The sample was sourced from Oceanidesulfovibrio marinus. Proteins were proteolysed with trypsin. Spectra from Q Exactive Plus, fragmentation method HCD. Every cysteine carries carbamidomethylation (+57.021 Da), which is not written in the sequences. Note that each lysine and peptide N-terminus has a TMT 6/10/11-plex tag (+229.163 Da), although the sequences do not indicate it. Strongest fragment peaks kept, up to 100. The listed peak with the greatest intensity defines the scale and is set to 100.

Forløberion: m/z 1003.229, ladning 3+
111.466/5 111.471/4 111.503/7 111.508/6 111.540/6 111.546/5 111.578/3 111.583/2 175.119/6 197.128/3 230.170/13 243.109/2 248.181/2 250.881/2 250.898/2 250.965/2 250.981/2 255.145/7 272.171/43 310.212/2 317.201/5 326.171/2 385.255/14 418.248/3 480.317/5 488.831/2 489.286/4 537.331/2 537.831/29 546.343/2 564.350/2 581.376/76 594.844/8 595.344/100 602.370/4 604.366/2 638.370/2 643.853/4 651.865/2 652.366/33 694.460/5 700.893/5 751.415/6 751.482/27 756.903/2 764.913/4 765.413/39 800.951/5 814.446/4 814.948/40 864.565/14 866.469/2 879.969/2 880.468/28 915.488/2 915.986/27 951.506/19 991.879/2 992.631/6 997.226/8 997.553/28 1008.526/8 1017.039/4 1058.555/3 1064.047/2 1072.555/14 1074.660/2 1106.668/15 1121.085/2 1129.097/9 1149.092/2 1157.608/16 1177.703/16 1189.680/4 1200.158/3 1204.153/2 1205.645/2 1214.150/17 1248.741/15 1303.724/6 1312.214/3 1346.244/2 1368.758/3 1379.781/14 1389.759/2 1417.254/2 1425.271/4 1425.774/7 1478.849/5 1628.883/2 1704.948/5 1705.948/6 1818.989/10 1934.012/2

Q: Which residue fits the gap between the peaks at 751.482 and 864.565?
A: The difference is 113.083, which corresponds to leucine or isoleucine (L/I), residue mass 113.084.

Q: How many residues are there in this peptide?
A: It has 24 residues.

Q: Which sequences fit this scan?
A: STAIKDDNPEVMAANQLGIPVIPR
Posterior probability: 0.99

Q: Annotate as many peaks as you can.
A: 175.119: y1 | 197.128: internal PV | 230.170: whole tag | 243.109: internal NQ | 255.145: y2-NH3 | 272.171: y2 | 310.212: internal IPV | 317.201: b1 | 326.171: internal PEV | 385.255: y3 | 418.248: b2 | 480.317: b5++ | 489.286: b3 | 537.831: b6++ | 564.350: y5-NH3 | 581.376: y5 | 595.344: b7++ | 602.370: b4 | 643.853: b8-NH3++ | 652.366: b8++ | 694.460: y6 | 700.893: b9++ | 751.482: y7 | 756.903: b10-NH3++ | 765.413: b10++ | 814.948: b11++ | 864.565: y8 | 880.468: b12++ | 915.986: b13++ | 951.506: b14++ | 992.631: y9 | 997.226: precursor-H2O+++ | 997.553: precursor-NH3+++ | 1008.526: b15++ | 1064.047: b16-NH3++ | 1072.555: b16++ | 1074.660: b6 | 1106.668: y10 | 1129.097: b17++ | 1149.092: b18-NH3++ | 1157.608: b18++ | 1177.703: y11 | 1189.680: b7 | 1205.645: b19-NH3++ | 1214.150: b19++ | 1248.741: y12 | 1303.724: b8 | 1312.214: b21++ | 1346.244: y23++ | 1368.758: b22++ | 1379.781: y13 | 1478.849: y14 | 1628.883: b11 | 1704.948: y16 | 1705.948: y16 iso1 | 1818.989: y17 | 1934.012: y18

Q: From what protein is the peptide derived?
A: UDP-N-acetylmuramate--L-alanine ligase (murC, A0ABX6NFP6), residues 72 to 95.

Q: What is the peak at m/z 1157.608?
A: m/z 1157.608 is labelled b18++, which refers to the first 18 residues (STAIKDDNPEVMAANQLG), charge 2+.

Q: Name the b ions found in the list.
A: b1, b2, b3, b4, b5, b6, b7, b8, b9, b10, b11, b12, b13, b14, b15, b16, b17, b18, b19, b21 and b22.

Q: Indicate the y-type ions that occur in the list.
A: y1, y2, y3, y5, y6, y7, y8, y9, y10, y11, y12, y13, y14, y16, y17, y18 and y23.